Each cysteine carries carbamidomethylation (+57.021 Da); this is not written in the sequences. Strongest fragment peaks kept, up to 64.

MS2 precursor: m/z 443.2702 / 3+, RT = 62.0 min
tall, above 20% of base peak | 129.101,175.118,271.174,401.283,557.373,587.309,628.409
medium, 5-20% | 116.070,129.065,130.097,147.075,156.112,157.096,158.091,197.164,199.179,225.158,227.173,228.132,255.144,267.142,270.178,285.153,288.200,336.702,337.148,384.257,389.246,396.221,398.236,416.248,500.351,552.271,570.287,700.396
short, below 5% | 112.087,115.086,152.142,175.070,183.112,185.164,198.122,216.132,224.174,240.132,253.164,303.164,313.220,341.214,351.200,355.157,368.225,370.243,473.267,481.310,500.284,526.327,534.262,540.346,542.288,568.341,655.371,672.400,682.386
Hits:
  SSKLGNIAGVLIR - 0.99
Formula: C58H106N18O17; Intensity explained: 79%; Backbone bonds with an ion: 11 of 12; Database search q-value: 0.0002; Source protein: Translation initiation factor IF-2 (infB, Q8CJQ8); Order not shown by the fragments: none
Matched peaks:
- y5, 557.37
- int(GV-28), 129.10
- y1, 175.12
- y6, 628.41
- y3, 401.28
- b6, 587.31
- y2-17, 271.17
- int(LI-28), 199.18
- int(GVL), 270.18
- y2, 288.20
- y1-17, 158.09
- b5-18^2, 228.13
- b4-18, 398.24
- b3-18, 285.15
- y3-17, 384.26
- int(GV), 157.10
- b7, 700.40
- y4, 500.35
- int(LI), 227.17
- b6-17, 570.29
- a2, 147.08
- int(AG), 129.07
- b4, 416.25
- int(IAGV), 341.21
- imm(R-17), 112.09
- b7-18, 682.39
- b5, 473.27
- b2, 175.07
- a7, 672.40
- int(SK-18), 198.12
- b12-18^2, 568.34
- int(SK), 216.13
- y5-17, 540.35
- b3, 303.16

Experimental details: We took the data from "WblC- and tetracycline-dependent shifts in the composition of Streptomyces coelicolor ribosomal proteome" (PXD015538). The sample is from Streptomyces coelicolor A3(2). Experimental condition: strain: A3(2); material: 70S ribosome fraction; genotype: wild type; treatment: untreated. Protease used: trypsin. Acquired on Q Exactive with HCD.